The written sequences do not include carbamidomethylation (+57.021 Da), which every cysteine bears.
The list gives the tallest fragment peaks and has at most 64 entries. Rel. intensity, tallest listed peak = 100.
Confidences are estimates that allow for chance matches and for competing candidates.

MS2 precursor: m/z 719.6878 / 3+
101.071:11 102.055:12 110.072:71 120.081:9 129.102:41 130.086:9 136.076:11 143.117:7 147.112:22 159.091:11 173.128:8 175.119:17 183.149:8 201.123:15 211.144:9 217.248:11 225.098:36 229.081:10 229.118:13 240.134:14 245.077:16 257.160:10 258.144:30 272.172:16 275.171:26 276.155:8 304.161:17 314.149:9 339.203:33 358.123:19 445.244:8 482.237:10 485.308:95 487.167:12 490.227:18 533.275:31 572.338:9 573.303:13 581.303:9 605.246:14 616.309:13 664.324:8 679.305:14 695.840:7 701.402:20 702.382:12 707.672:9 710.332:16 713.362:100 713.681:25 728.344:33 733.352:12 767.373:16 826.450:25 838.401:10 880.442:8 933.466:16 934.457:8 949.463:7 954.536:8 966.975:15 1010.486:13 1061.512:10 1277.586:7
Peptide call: HSSGIVADLSEQSLKDGEER (confident)
PTMs: none | Chemical formula: C88H145N27O36 | Mass error: +3.2 ppm | Share of listed intensity explained: 35% | Cleavages seen: 13 of 19 | Protein match: Protein phosphatase 1 regulatory subunit 7 (PPP1R7, Q15435) | Location: 35-54 | Precursor neutral mass: 2156.042 Da | Residues the ladder does not order: S3-I5, A7-D8, S10-E11, S13-L14, G17-E18
Explained peaks: 175.119 -> y1, 304.161 -> y2, 490.227 -> y4, 605.246 -> y5, 733.352 -> y6, 933.466 -> y8, 1061.512 -> y9, 1277.586 -> y11, 695.840 -> y12 2+, 838.401 -> y15 2+, 966.975 -> y18 2+, 1010.486 -> y19 2+, 225.098 -> b2, 482.237 -> b5, 581.303 -> b6, 767.373 -> b8, 880.442 -> b9, 949.463 -> b10-H2O, 713.681 -> p-H2O 3+, 240.134 -> internal SGI-H2O, 258.144 -> internal SGI, 101.071 -> Imm-Q, 102.055 -> Imm-E, 110.072 -> Imm-H

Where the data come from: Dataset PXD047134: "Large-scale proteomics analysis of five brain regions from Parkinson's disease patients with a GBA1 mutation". This one is from Homo sapiens. Sample conditions: material: brain tissue; clinical group: idiopathic Parkinson's disease. Enzyme used for proteolysis: trypsin. How were the spectra acquired? On Q Exactive HF, using HCD.